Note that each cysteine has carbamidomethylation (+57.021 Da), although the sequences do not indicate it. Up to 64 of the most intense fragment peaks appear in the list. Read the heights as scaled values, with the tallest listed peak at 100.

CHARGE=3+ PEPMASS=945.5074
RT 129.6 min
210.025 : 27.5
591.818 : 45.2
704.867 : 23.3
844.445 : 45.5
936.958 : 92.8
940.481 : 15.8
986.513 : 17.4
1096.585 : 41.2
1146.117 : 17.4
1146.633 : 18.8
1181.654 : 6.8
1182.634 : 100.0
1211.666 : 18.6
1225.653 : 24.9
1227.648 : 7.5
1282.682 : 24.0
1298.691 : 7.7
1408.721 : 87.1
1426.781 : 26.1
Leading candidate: SALNSAVVEKVEAKPEPVAAPVVEDASK
Assignment confidence: 0.90
Modifications: none
Chemical formula: C124H208N32O43
Monoisotopic mass: 2833.5073 Da
Mass error: -2.4 ppm
Cleavages seen: 9 of 27
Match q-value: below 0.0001
Protein match: ATP-binding protein Uup (uup, Q88L06)
Protein positions: 544-571
Precursor neutral mass: 2833.500 Da
Order taken from the database: S1-S5, V8-E12, P15-E16, P17-V18, P21-K28
Matched peaks:
  591.818 y12++
  704.867 y14++
  844.445 y8
  986.513 y10
  1096.585 y21++
  1146.117 y22++
  1181.654 y23++
  1182.634 y12
  1227.648 b12
  1298.691 b13
  1408.721 y14
  1426.781 b14

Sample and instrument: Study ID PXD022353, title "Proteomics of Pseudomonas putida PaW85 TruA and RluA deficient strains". Sample species: Pseudomonas putida KT2440. Sample details: strain: PaW85 (KT2440 isogenic); material: whole cells; genotype: rluA deletion; medium: M9 glucose + casamino acids; time: mid-log phase. The enzyme used for digestion was trypsin. Run on LTQ Orbitrap XL.